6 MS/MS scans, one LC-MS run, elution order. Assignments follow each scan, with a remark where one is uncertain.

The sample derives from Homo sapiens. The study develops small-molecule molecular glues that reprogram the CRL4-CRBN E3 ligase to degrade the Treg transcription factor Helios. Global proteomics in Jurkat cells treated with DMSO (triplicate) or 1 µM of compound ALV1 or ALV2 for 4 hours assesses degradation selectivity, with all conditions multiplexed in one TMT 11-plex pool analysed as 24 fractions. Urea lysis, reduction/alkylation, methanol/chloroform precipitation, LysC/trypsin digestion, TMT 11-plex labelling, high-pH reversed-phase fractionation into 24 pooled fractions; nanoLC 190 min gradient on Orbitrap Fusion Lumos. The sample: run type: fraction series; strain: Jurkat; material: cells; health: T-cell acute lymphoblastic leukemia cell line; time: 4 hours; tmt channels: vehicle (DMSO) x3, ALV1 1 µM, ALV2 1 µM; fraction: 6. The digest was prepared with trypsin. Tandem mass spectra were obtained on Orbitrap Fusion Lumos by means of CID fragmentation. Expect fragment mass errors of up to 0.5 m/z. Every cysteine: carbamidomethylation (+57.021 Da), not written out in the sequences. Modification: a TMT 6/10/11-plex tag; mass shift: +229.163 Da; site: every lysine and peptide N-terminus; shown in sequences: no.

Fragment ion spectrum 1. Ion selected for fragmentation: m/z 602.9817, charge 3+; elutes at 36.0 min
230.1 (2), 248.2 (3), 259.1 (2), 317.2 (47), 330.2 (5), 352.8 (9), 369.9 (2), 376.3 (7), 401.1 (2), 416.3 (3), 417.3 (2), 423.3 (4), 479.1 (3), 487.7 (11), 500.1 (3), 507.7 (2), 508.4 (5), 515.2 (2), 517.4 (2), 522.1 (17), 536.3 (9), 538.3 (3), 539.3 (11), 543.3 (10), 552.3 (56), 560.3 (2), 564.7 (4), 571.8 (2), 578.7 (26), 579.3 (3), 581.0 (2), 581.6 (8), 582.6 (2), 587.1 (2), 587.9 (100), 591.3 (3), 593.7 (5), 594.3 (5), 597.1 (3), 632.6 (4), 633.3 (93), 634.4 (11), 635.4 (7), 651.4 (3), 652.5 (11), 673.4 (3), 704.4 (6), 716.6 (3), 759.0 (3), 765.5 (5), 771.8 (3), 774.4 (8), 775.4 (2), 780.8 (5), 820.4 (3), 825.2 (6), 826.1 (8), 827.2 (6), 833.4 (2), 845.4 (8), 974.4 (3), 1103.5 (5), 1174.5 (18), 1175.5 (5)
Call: SVN[Deamidated]GSVAEEAPCK
Posterior probability: 0.30
Explained peaks:
* 587.9 = b10++
* 633.3 = y3+
* 552.3 = b9++
* 317.2 = b1+
* 578.7 = b10-H2O++
* 1174.5 = b10+
* 634.4 = y3+ isotope
* 487.7 = b8++
* 543.3 = b9-H2O++
* 536.3 = y2+
* 352.8 = y4++
* 774.4 = b6+
* 845.4 = b7+
* 376.3 = y1+
* 704.4 = y4+
* 1175.5 = b10+ isotope
* 1103.5 = b9+
* 423.3 = b7++
* 716.6 = b12++
* 416.3 = b2+
* 974.4 = b8+
* 775.4 = b6+ isotope
* 833.4 = y5+

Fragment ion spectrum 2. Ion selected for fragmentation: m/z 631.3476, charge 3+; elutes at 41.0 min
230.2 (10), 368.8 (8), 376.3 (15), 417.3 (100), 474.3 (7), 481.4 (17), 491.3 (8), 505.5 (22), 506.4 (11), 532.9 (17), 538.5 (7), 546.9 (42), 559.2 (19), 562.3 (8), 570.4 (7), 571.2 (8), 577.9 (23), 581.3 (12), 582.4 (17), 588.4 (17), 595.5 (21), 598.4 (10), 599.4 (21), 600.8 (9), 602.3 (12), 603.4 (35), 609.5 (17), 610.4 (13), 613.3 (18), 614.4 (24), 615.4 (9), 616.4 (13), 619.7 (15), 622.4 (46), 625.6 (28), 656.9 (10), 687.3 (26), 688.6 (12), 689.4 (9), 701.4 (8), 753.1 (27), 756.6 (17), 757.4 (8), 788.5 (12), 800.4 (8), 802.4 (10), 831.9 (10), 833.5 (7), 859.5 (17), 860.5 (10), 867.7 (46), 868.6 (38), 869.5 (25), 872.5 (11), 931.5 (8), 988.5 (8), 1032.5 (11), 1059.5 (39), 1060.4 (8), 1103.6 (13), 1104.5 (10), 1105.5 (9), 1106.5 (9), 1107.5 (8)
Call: KMDAGMIGNQVNR
Posterior probability: 0.99
Explained peaks:
* 417.3 = b3++
* 546.9 = b6++
* 1059.5 = y10+
* 603.4 = b7++
* 625.6 = prec-H2O+++
* 753.1 = b10++
* 687.3 = y6+
* 613.3 = y5-NH3+
* 859.5 = b12++
* 481.4 = b5++
* 802.4 = b11++
* 800.4 = y7+
* 701.4 = b2-NH3+
* 931.5 = y8+
* 988.5 = y9+
* 1060.4 = y10+ isotope
* 833.5 = b3+

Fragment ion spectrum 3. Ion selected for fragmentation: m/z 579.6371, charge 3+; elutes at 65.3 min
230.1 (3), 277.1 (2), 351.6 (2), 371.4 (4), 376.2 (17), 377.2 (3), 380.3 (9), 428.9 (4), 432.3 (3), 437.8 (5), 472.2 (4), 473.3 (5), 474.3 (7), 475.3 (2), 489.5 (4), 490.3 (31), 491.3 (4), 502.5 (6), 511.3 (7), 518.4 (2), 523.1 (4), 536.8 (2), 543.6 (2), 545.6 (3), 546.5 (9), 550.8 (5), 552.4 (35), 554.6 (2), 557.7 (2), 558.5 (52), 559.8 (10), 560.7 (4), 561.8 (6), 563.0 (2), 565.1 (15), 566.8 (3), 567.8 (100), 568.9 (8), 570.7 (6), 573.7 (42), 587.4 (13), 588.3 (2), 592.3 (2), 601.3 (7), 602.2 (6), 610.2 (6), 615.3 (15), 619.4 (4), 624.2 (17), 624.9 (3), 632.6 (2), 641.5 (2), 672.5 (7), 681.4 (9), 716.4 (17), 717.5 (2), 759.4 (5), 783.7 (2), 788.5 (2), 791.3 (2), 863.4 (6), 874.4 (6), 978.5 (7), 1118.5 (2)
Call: LMIEM[Oxidation]DGT[Dehydrated]ENK
Posterior probability: 0.90
Explained peaks:
* 573.7 = prec-H2O+++
* 490.3 = y2+
* 624.2 = b9++
* 716.4 = b4+
* 376.2 = y1+
* 615.3 = b9-H2O++
* 587.4 = b3+
* 559.8 = b8++
* 380.3 = y5++
* 681.4 = b10++
* 978.5 = b6+
* 511.3 = y7++
* 474.3 = b2+
* 863.4 = b5+
* 874.4 = y6+
* 437.8 = y6++
* 550.8 = b8-H2O++
* 759.4 = y5+
* 473.3 = y2-NH3+
* 619.4 = y3+
* 491.3 = y2+ isotope
* 377.2 = y1+ isotope
* 432.3 = b5++
* 518.4 = b7++
* 475.3 = b2+ isotope
* 588.3 = b3+ isotope
* 717.5 = b4+ isotope
* 1118.5 = b8+

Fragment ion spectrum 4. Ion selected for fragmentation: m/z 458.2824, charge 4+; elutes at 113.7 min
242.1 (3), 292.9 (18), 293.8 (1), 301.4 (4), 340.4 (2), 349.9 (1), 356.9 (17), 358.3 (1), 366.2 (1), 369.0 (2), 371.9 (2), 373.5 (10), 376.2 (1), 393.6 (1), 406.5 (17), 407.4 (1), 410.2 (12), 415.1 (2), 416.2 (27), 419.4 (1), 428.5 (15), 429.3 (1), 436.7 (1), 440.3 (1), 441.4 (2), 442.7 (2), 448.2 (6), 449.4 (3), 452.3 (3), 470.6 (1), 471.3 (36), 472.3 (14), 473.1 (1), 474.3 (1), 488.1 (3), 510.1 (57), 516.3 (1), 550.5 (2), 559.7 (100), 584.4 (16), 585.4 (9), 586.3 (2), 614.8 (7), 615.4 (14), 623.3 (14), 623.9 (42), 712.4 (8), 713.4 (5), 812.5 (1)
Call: AGLLQVYIHTQK as its M+1 isotope
Posterior probability: 0.99
Explained peaks:
* 559.7 = y7++
* 510.1 = y6++
* 471.3 = b3+
* 416.2 = y8+++
* 292.9 = b4++
* 406.5 = b6++
* 356.9 = b5++
* 584.4 = b4+
* 428.5 = y5++
* 623.3 = y8++
* 472.3 = b3+ isotope
* 373.5 = y7+++
* 712.4 = b5+
* 713.4 = b5+ isotope
* 301.4 = b1+
* 488.1 = b7++
* 371.9 = y4++

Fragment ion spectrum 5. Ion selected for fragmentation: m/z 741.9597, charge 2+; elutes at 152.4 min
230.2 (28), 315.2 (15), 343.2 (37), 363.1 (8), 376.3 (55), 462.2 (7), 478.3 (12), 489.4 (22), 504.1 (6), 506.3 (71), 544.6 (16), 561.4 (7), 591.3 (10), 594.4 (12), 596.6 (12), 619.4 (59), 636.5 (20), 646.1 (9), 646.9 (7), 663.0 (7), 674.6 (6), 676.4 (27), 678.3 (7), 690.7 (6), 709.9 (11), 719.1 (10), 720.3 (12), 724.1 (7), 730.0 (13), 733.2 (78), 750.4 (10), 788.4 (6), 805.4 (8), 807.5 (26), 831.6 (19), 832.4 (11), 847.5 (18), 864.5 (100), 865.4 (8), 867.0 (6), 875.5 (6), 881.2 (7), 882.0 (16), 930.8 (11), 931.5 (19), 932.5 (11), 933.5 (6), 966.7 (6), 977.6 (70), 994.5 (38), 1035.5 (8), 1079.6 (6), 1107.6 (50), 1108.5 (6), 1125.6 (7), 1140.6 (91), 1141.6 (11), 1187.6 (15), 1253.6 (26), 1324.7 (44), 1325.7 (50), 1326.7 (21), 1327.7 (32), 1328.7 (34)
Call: LYLGGNFIK
Posterior probability: 0.99
Explained peaks:
* 864.5 = y6+
* 1140.6 = y8+
* 733.2 = prec-H2O++
* 506.3 = b2+
* 977.6 = y7+
* 619.4 = b3+
* 376.3 = y1+
* 1107.6 = b8+
* 994.5 = b7+
* 343.2 = b1+
* 676.4 = b4+
* 807.5 = y5+
* 489.4 = y2+
* 636.5 = y3+
* 847.5 = b6+
* 315.2 = a1+
* 478.3 = a2+
* 1141.6 = y8+ isotope
* 591.3 = a3+
* 750.4 = y4+
* 865.4 = y6+ isotope
* 1108.5 = b8+ isotope
* 1079.6 = a8+

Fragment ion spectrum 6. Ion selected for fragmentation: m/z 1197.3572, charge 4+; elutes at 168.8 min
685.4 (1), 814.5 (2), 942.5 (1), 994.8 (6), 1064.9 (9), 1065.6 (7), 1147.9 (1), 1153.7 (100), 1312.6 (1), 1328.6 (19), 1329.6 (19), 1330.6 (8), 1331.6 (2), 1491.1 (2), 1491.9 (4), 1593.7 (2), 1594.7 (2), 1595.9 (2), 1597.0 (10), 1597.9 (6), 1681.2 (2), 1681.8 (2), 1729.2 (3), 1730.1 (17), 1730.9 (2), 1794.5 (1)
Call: TPAWEQQEEPPAPNPPEEELSAPEQRPLQLEEPLEPSPLR as its M+2 isotope
Posterior probability: 0.55
Explained peaks:
* 1328.6 = b9+
* 1329.6 = b9+ isotope
* 1064.9 = y28+++ or y18++
* 1729.2 = y31++
* 1491.1 = y26++
* 1593.7 = b12+
* 814.5 = b5+
* 942.5 = b6+
* 685.4 = b4+